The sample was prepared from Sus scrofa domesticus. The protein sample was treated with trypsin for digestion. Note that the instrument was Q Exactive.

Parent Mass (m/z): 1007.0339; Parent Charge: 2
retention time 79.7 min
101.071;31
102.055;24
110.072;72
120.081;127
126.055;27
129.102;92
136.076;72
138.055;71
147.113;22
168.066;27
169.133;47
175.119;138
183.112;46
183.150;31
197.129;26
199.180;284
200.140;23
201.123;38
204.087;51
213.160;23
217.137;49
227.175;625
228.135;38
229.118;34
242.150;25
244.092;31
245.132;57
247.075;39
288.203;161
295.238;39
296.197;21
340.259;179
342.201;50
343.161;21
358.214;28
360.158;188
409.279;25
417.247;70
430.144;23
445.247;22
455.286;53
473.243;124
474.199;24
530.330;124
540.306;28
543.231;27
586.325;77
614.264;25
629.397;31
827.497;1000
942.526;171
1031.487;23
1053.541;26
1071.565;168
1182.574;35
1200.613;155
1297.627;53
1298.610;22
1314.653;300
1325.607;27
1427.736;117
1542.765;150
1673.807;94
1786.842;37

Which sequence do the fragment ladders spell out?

The precursor at m/z 1007.0339 with charge 2+ has a neutral mass of 2012.053 Da.

Take water plus a proton (19.018) as the start and read the y series from the C-terminus:
y1 175.119: +156.101 = R
y2 288.203: +113.084 = L/I
y3 417.247: +129.044 = E
y4 530.330: +113.083 = L/I
y5 629.397: +99.067 = V
y7 827.497: +198.100 = a gap consistent with P + T
y8 942.526: +115.029 = D
y9 1071.565: +129.039 = E
y10 1200.613: +129.048 = E
y11 1314.653: +114.040 = N
y12 1427.736: +113.083 = L/I
y13 1542.765: +115.029 = D
y14 1673.807: +131.042 = M
How far from the last y ion to MH+? 339.25 = a gap (residues unknown)

Starting from a proton (1.007), the b series reads from the N-terminus:
b2 227.175: +226.168 = maybe L/I + L/I
b3 340.259: +113.084 = L/I
b5 586.325: +246.066 = a gap consistent with D + M

So far the sequence reads [226.168]LMDLNEED[198.100]VLELR, with masses in place of the unread parts. Any L could be I.

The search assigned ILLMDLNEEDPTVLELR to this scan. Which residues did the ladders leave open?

- IL: calculated 226.168, observed 226.168
- PT: calculated 198.100, observed 198.100
Total: 2012.050 Da calculated, 2012.053 Da from the precursor.

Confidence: 99%
Assigned peaks: 175.119 y1 +R; 288.203 y2 +L; 417.247 y3 +E; 530.330 y4 +L; 629.397 y5 +V; 827.497 y7 +PT; 942.526 y8 +D; 1071.565 y9 +E; 1200.613 y10 +E; 1314.653 y11 +N; 1427.736 y12 +L; 1542.765 y13 +D; 1673.807 y14 +M; 227.175 b2 +IL; 340.259 b3 +L; 586.325 b5 +MD; 1297.627 y11-NH3; 199.180 a2; 183.112 internal-TV-H2O; 200.140 internal-LN-CO; 201.123 internal-TV; 213.160 internal-VL; 217.137 internal-LM-CO; 228.135 internal-LN; 229.118 internal-DL; 244.092 internal-NE; 245.132 internal-LM; 247.075 internal-MD; 342.201 internal-VLE; 343.161 internal-DLN; 358.214 internal-LLM; 360.158 internal-LMD; 455.286 internal-VLEL; 473.243 internal-LLMD; 474.199 internal-MDLN; 540.306 internal-PTVLE; 102.055 immonium E